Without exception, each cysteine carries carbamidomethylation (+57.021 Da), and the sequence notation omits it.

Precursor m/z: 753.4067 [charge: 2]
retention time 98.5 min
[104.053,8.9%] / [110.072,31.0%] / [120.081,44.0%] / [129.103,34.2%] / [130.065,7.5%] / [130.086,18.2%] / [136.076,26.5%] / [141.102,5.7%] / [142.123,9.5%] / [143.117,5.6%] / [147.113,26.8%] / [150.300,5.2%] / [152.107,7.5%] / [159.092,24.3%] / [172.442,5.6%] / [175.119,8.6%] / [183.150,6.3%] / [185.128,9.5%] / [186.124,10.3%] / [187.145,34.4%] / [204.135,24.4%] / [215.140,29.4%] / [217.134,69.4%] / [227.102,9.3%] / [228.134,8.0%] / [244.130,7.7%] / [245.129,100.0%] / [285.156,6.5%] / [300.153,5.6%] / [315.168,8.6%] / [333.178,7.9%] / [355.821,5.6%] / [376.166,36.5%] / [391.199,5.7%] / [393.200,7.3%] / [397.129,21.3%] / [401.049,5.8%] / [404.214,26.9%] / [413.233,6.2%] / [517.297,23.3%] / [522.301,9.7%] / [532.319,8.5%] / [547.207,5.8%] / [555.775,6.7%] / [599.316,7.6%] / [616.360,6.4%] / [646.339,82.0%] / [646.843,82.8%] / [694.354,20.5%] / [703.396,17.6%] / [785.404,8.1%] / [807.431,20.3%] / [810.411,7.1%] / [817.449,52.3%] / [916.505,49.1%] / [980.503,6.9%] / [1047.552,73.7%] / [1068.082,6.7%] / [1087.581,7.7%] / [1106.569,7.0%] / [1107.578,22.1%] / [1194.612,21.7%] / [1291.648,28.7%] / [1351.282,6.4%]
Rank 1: LTPFMVNSVLAEGK
Conf.: confident, 99%
Competing matches: none found
Mods: none | Calculated monoisotopic mass: 1504.7960 Da | Error: +1.9 ppm | Matched intensity: 71% | Bonds covered: 12 of 13 | Species: Homo sapiens | Measured neutral mass: 1504.799 Da
Peak assignments:
[104.053,8.9%] "imm(M)" / [110.072,31.0%] "?" / [120.081,44.0%] "imm(F)" / [129.103,34.2%] "y1-H2O" / [130.065,7.5%] "?" / [130.086,18.2%] "y1-NH3" / [136.076,26.5%] "?" / [141.102,5.7%] "?" / [142.123,9.5%] "?" / [143.117,5.6%] "?" / [147.113,26.8%] "y1" / [150.300,5.2%] "?" / [152.107,7.5%] "?" / [159.092,24.3%] "?" / [172.442,5.6%] "?" / [175.119,8.6%] "?" / [183.150,6.3%] "?" / [185.128,9.5%] "int. LA" / [186.124,10.3%] "y2-H2O" / [187.145,34.4%] "a2" / [204.135,24.4%] "y2" / [215.140,29.4%] "b2" / [217.134,69.4%] "int. PF-CO" / [227.102,9.3%] "?" / [228.134,8.0%] "?" / [244.130,7.7%] "?" / [245.129,100.0%] "int. PF" / [285.156,6.5%] "?" / [300.153,5.6%] "?" / [315.168,8.6%] "y3-H2O" / [333.178,7.9%] "y3" / [355.821,5.6%] "?" / [376.166,36.5%] "int. PFM" / [391.199,5.7%] "?" / [393.200,7.3%] "?" / [397.129,21.3%] "?" / [401.049,5.8%] "?" / [404.214,26.9%] "y4" / [413.233,6.2%] "?" / [517.297,23.3%] "y5" / [522.301,9.7%] "?" / [532.319,8.5%] "?" / [547.207,5.8%] "?" / [555.775,6.7%] "?" / [599.316,7.6%] "?" / [616.360,6.4%] "y6" / [646.339,82.0%] "y12^2+" / [646.843,82.8%] "y12^2+ M+1" / [694.354,20.5%] "?" / [703.396,17.6%] "y7" / [785.404,8.1%] "b7-H2O" / [807.431,20.3%] "?" / [810.411,7.1%] "?" / [817.449,52.3%] "y8" / [916.505,49.1%] "y9" / [980.503,6.9%] "?" / [1047.552,73.7%] "y10" / [1068.082,6.7%] "?" / [1087.581,7.7%] "?" / [1106.569,7.0%] "?" / [1107.578,22.1%] "?" / [1194.612,21.7%] "y11" / [1291.648,28.7%] "y12" / [1351.282,6.4%] "?"

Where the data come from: The biological material was derived from Homo sapiens. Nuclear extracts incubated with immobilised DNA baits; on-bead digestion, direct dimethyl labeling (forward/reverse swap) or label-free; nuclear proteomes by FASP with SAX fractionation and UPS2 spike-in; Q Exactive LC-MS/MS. Sample conditions: method: label-free. Protein digestion was performed with trypsin. Tandem mass spectra were obtained by HCD.